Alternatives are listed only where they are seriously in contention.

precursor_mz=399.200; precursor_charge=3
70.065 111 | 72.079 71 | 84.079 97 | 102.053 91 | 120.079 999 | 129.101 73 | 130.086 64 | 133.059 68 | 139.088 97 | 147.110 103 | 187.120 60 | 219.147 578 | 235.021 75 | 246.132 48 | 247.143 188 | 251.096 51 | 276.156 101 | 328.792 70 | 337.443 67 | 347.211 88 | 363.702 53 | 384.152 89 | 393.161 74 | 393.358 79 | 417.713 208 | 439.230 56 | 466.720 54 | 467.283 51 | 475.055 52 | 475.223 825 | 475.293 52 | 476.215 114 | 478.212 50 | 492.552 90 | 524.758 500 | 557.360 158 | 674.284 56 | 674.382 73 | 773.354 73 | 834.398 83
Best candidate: FVDC(+57.02)LREEK
Confidence: 99%
Matched intensity: 62%; Bonds covered: 5 of 8; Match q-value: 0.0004; Protein: Fructose-bisphosphate aldolase (L484_025843, W9R2N5); Measured neutral mass: 1194.578 Da; Stretches of unproven order: L5-E7, E8-K9
Identified fragments:
- 72.079: immonium V
- 120.079: immonium F
- 129.101: y1-H2O+
- 130.086: y1-NH3+
- 219.147: a2+
- 247.143: b2+
- 276.156: y2+
- 417.713: y6++
- 475.223: y7++
- 524.758: y8++
- 674.382: y5+

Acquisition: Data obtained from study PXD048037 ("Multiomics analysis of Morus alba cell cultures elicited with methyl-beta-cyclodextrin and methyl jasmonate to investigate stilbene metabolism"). The material is from Morus alba. Conditions of this sample: material: suspension culture cells; extract: total protein, phenol extraction, tryptic digest. The digest was prepared with trypsin. The spectra come from 6550 iFunnel Q-TOF LC/MS, and fragmentation was by CID.